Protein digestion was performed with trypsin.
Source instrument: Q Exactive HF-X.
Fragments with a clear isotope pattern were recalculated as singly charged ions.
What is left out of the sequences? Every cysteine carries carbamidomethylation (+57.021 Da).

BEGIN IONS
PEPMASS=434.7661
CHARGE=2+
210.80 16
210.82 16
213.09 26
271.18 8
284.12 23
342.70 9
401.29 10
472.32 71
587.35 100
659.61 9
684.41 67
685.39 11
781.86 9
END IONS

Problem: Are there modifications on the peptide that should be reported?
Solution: No, none to report.

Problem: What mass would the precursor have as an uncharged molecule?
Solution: Take the m/z, subtract 1.00728, multiply what remains by 2, and you get 867.518 Da.

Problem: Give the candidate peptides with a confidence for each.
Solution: ALPDAILR 99%

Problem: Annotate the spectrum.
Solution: y3 401.29 | y4 472.32 | y5 587.35 | y6 684.41 | y6++ 342.70 | y2-NH3 271.18 | internal PD 213.09 | internal PDA 284.12